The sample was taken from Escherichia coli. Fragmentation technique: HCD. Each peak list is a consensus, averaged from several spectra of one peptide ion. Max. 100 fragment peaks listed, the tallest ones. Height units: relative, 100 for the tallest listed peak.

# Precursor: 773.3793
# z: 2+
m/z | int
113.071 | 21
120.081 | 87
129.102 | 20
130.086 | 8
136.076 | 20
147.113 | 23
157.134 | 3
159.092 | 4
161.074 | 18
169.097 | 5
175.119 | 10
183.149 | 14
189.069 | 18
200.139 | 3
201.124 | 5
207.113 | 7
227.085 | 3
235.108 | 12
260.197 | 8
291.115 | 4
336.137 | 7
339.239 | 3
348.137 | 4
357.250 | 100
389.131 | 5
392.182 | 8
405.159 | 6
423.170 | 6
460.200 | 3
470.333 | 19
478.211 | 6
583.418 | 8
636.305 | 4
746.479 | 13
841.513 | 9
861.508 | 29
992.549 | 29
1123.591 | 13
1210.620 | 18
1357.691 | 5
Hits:
1) GMFSMMN(deam)YLLPLK: 99%
Chemical formula: C71H112N14O18S3
Theoretical neutral mass: 1544.7441 Da
Matched intensity: 83%
From protein: Phosphoenolpyruvate carboxykinase (ATP) (pckA, P22259)
Taxon: Escherichia coli
Order taken from the database: G1-M2
Ions assigned:
y1 147.113
y2 260.197
y3 357.250
y4 470.333
y5 583.418
y6 746.479
y7 861.508
y8 992.549
y9 1123.591
y10 1210.620
y11 1357.691
b2 189.069
b3 336.137
b4 423.170
y1-H2O 129.102
y1-NH3 130.086
y3-H2O 339.239
b4-H2O 405.159
a2 161.074
int(FS-CO) 207.113
int(FS) 235.108
int(N(deam)YL) 392.182
immonium F 120.081
immonium Y 136.076